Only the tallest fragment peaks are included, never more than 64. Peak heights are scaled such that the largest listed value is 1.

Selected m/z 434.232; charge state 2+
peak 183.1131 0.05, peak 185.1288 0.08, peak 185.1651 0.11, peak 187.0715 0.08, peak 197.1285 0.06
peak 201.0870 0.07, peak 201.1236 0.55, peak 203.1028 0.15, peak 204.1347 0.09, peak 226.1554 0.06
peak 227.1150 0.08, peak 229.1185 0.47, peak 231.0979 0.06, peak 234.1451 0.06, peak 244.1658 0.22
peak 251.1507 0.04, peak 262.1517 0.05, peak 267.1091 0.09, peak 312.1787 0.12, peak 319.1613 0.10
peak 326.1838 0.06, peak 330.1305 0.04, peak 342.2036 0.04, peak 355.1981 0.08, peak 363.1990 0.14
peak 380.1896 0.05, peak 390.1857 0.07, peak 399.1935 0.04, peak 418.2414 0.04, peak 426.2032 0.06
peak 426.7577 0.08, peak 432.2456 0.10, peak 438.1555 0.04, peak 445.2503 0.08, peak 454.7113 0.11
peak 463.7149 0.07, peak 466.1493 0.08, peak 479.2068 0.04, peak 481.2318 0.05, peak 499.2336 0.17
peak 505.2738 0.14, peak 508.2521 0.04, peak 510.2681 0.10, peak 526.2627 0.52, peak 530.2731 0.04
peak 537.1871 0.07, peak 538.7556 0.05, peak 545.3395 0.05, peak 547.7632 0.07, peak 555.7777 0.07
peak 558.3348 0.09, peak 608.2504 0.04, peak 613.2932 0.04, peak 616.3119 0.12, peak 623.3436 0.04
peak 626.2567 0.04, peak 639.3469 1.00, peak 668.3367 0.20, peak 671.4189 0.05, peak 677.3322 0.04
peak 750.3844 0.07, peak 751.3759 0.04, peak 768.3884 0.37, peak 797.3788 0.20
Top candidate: VEIYTSR
Reliability: near certain, 99%
Other contenders: n/a
PTMs: none; Cleavages seen: 5 of 6; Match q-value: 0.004; Measured neutral mass: 866.449 Da; Peptide ends: one end was not made by the enzyme
Explained peaks:
m/z 201.1236: a2
m/z 229.1185: b2
m/z 262.1517: y2
m/z 342.2036: b3
m/z 363.1990: y3
m/z 508.2521: y4-H2O
m/z 526.2627: y4
m/z 639.3469: y5
m/z 750.3844: y6-H2O
m/z 768.3884: y6

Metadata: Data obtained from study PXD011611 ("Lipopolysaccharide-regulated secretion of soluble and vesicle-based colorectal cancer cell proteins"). organism=Homo sapiens. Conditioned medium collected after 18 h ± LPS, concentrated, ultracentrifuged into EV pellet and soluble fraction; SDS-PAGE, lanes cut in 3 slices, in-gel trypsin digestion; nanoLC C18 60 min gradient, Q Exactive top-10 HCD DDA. Sample conditions: health: colorectal cancer. Proteins were subjected to digestion with trypsin. Tandem mass spectra were obtained on Q Exactive by means of HCD fragmentation.